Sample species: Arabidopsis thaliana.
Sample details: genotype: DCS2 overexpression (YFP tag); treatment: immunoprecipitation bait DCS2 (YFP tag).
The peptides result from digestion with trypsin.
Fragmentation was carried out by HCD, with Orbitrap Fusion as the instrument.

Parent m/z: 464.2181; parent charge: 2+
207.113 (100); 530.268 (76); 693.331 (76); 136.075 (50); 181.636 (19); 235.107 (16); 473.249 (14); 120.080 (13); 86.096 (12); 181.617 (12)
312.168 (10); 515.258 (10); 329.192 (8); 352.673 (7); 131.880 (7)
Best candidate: SFYGGSPGR (60%) / FSYGSNPR (40%)
Neutral mass: 926.422 Da
Peak labels, taking the likeliest candidate:
207.113 (100) [a2]; 530.268 (76) [y6]; 693.331 (76) [y7]; 136.075 (50) [immonium Y]; 181.636 (19) [unknown]; 235.107 (16) [b2]; 473.249 (14) [y5]; 120.080 (13) [immonium F]; 86.096 (12) [unknown]; 181.617 (12) [unknown]
312.168 (10) [y3-NH3]; 515.258 (10) [unknown]; 329.192 (8) [y3]; 352.673 (7) [unknown]; 131.880 (7) [unknown]